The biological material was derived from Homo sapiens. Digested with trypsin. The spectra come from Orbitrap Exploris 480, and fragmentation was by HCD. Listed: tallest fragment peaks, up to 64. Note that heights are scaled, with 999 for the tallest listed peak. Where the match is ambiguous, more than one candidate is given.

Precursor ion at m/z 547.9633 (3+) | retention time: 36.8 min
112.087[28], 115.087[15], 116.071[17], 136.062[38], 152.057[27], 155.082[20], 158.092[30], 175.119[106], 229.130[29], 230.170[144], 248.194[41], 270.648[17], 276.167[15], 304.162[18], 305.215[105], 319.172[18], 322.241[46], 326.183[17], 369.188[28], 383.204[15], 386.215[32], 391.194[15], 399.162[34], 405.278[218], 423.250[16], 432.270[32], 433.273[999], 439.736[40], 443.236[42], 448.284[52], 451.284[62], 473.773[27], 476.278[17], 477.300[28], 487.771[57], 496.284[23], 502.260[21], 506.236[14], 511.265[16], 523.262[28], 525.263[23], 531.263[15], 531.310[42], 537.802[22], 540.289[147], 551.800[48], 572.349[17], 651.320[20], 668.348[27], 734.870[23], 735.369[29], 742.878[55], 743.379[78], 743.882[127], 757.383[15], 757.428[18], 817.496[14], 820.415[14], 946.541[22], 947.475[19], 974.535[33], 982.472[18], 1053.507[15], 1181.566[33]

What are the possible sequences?
[TMTpro]-RGAAGGAEQPGPGGR
How sure: almost certain
Other candidates: none in contention

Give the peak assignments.
112.087 [Imm-R-NH3], 158.092 [y(1)-NH3], 175.119 [y(1)], 270.648 [y(6)++], 305.215 [intact tag], 369.188 [y(4)-NH3], 386.215 [y(4)], 423.250 [b(7)++], 443.236 [y(5)], 487.771 [b(8)++], 523.262 [y(6)-NH3], 540.289 [y(6)], 551.800 [b(9)++], 572.349 [b(3)-NH3], 651.320 [y(7)-NH3], 668.348 [y(7)], 757.428 [b(6)-NH3], 946.541 [a(8)], 974.535 [b(8)], 982.472 [y(11)], 1053.507 [y(12)], 1181.566 [y(14)]

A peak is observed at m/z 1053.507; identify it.
m/z 1053.507 represents y(12), namely the last 12 residues (AGGAEQPGPGGR), charge 1+.

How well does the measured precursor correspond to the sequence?
The error is +0.8 ppm relative to the theoretical m/z of 547.9629.

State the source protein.
Ethanolamine-phosphate cytidylyltransferase (PCYT2, Q99447), residues 6 to 20.

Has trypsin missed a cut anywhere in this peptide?
1, C-terminal to R1.